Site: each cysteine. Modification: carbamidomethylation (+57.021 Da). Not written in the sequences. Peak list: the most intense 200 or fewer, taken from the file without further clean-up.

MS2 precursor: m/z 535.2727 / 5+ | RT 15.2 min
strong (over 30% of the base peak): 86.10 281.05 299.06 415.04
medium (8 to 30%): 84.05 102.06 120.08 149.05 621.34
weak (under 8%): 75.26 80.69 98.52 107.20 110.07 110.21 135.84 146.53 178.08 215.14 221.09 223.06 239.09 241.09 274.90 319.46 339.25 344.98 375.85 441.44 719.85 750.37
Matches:
  IRDNIVAAHFGEDLEEIEGFLER (low)
Ion assignments: 86.10 immonium L/I | 102.06 immonium E | 621.34 y5 | 84.05 immonium E-H2O | 120.08 immonium F | 719.85 b13(2+) | 750.37 y6 | 110.07 immonium H

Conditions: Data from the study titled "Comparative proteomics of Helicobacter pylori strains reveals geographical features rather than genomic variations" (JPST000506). The study profiles the whole proteomes of 7 Helicobacter pylori strains by LC-MS/MS. It searches the data against a non-redundant tryptic peptide database built from 52 sequenced H. pylori genomes, so that strains without a sequenced genome can also be analysed. Strains are clustered by proteome profile and compared with genome-based clustering, and phosphorylation sites are identified. Protease: trypsin.